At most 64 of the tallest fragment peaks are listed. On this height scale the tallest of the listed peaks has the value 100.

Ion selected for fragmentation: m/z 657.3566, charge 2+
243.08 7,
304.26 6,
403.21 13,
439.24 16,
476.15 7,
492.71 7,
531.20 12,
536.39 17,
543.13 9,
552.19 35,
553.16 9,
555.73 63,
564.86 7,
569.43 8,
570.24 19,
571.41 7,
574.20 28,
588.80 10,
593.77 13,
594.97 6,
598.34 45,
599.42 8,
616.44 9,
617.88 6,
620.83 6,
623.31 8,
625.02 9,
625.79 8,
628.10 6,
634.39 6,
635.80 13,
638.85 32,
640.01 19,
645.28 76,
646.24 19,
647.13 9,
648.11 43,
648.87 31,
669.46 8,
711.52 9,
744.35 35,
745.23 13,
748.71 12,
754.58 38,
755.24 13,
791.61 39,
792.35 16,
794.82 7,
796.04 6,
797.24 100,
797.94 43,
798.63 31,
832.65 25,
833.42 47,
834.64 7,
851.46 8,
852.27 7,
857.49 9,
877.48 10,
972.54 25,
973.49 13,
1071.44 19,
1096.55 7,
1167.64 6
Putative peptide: EIVDLVNQGQAK
Reliability: almost certain, 99%
PTMs: none | Calculated monoisotopic mass: 1312.6987 Da | Mass error: -0.0 ppm | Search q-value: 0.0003 | Source protein: Protein phosphatase (KP509_13G062800, A0A8T2TIF5) | Position in protein: 398-409 | Order taken from the database: E1-I2, G9-Q10, A11-K12
Assignments: 243.08 = b2+, 403.21 = y4+, 439.24 = b4-H2O+, 531.20 = y5+, 536.39 = y10++, 552.19 = b5-H2O+, 553.16 = b5-H2O+ iso1, 570.24 = b5+, 571.41 = b5+ iso1, 645.28 = y6+, 646.24 = y6+ iso1, 648.11 = prec-H2O++, 669.46 = b6+, 744.35 = y7+, 745.23 = y7+ iso1, 857.49 = y8+, 972.54 = y9+, 973.49 = y9+ iso1, 1071.44 = y10+, 1096.55 = b10+

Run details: Derived from Ceratopteris richardii. Sample conditions: run type: fraction series; material: frond extract; extract: native extract, size exclusion chromatography. Peptides were produced with trypsin as the protease. The data come from Orbitrap Fusion. Expect fragment mass errors of up to 0.5 m/z.